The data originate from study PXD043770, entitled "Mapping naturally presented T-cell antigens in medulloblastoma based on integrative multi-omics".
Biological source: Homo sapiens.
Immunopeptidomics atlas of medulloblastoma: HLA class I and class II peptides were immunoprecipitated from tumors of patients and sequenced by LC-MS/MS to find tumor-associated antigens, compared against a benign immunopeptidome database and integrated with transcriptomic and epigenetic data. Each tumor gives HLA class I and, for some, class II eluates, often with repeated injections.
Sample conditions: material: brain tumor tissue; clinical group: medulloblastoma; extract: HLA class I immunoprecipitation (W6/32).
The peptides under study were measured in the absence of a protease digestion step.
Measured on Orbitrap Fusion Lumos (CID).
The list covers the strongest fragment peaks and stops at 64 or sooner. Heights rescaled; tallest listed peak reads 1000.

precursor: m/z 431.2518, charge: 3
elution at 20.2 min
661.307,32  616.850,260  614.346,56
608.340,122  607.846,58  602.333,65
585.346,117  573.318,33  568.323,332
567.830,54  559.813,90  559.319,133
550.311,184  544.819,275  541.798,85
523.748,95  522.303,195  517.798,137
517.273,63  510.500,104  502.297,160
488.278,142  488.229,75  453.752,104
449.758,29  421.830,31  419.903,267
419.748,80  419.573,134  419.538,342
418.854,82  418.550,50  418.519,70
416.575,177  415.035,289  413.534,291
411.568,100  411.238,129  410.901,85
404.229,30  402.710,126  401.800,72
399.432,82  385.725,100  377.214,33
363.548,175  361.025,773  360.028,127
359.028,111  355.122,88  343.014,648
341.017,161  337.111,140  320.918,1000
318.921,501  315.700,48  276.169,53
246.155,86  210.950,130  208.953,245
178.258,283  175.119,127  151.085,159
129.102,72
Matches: {"RTKPMRFVTR": "90%"}
Mods: none
Monoisotopic mass: 1290.7343 Da
Precursor mass error: -0.6 ppm
Bonds covered: 7 of 9
Measured neutral mass: 1290.734 Da
Order taken from the database: P4-M5, F7-V8
Peak annotations: 568.323 y(9)^2 | 522.303 y(4) | 550.311 b(9)-H2O^2 | 517.798 y(8)^2 | 559.319 b(9)^2 | 175.119 y(1) | 453.752 y(7)^2 | 385.725 b(6)^2 | 559.813 y(9)-NH3^2 | 614.346 b(5) | 276.169 y(2) | 377.214 b(6)-NH3^2